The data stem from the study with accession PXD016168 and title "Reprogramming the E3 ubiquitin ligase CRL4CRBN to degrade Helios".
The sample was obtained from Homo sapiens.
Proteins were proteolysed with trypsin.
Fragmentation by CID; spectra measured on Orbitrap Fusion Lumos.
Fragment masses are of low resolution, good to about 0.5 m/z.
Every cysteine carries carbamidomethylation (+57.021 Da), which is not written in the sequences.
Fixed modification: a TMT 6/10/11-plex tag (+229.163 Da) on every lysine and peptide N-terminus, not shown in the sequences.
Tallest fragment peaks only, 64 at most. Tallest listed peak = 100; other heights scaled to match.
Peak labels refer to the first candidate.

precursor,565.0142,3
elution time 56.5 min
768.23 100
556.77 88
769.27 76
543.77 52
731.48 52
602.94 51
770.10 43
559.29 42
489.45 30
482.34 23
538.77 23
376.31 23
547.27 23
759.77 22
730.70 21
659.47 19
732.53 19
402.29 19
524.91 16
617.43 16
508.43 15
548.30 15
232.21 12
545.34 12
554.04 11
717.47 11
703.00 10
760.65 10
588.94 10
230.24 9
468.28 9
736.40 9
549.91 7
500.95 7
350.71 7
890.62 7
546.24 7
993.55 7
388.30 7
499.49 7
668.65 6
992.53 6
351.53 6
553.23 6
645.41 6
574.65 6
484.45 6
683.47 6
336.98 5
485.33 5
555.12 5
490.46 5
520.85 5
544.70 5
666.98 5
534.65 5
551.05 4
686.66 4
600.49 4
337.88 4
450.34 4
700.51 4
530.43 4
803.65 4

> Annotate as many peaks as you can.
[(376.31, "y1 +K"), (489.45, "y2 +L"), (617.43, "y3 +Q"), (730.70, "y4 +L"), (890.62, "y5 +C"), (554.04, "y7++ +SE"), (803.65, "b3 +KSE"), (402.29, "b3++"), (482.34, "b4++ +C"), (538.77, "b5++ +L"), (602.94, "b6++ +Q"), (659.47, "b7++ +L"), (600.49, "y3-NH3"), (559.29, "prec-H2O+++"), (490.46, "y2 13C")]

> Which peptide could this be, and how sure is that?
KSECLQLK
Estimated probability: 99%
Other contenders: none in contention